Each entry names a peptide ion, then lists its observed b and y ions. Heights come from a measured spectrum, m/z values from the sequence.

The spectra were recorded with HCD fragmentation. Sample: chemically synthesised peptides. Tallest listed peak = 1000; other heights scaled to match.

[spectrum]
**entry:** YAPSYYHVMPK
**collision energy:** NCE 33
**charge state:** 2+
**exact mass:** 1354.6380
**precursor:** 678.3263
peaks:
147.113;194 y1
235.108;257 b2
244.166;1000 y2
375.206;301 y3
387.702;21 y6++
469.234;55 y7++
474.274;124 y4
512.750;146 y8++
561.276;970 y9++
596.795;123 y10++
611.333;235 y5
774.397;295 y6
937.460;336 y7
1024.492;570 y8
1121.545;420 y9
1192.582;19 y10

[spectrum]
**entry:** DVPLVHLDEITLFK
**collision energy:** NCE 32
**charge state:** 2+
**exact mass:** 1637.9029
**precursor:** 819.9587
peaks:
147.113;135 y1
215.103;68 b2
294.181;260 y2
312.155;192 b3
407.265;72 y3
425.239;152 b4
508.313;104 y4
524.308;57 b5
558.308;258 y9++
607.843;204 y10++
616.830;8 b11++
621.397;37 y5
661.367;58 b6
664.385;49 y11++
712.911;1000 y12++
750.440;67 y6
762.445;57 y13++
774.451;36 b7
865.467;161 y7
889.478;25 b8
978.551;247 y8
1018.520;104 b9
1115.609;479 y9
1131.604;96 b10
1214.678;208 y10
1232.652;37 b11
1327.762;86 y11
1345.736;15 b12
1424.815;85 y12
1492.805;11 b13

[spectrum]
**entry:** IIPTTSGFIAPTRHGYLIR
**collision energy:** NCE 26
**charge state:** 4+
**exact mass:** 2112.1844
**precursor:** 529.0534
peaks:
175.119;16 y1
227.175;160 b2
371.549;73 y9+++
395.228;50 y10+++
432.923;21 y11+++
457.770;3 y7++
508.293;14 y8++
556.820;411 y9++
563.646;23 y15+++
592.338;236 y10++
597.328;24 y16+++
609.337;16 b17+++
629.679;1000 y17+++
648.880;91 y11++
667.374;12 y18+++
670.377;3 b7
722.415;39 y12++
750.925;77 y13++
758.431;4 y6
794.441;96 y14++
817.445;8 b8
844.965;252 y15++
895.489;125 y16++

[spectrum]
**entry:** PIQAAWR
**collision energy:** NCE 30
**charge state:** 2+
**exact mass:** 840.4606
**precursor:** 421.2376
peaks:
175.119;90 y1
211.144;201 b2
316.169;12 y5++
339.203;87 b3
361.198;37 y2
372.711;17 y6++
410.240;12 b4
432.235;84 y3
481.277;10 b5
503.272;323 y4
631.331;1000 y5
744.415;303 y6

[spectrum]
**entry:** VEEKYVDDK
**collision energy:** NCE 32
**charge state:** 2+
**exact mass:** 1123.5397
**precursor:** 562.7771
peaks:
147.113;287 y1
229.118;534 b2
262.140;1000 y2
358.161;104 b3
377.167;217 y3
384.200;34 y6++
448.722;152 y7++
476.235;183 y4
486.256;67 b4
513.243;193 y8++
639.298;402 y5
649.319;154 b5
748.388;74 b6
767.393;233 y6
863.415;241 b7
896.436;451 y7
978.441;47 b8
1025.479;181 y8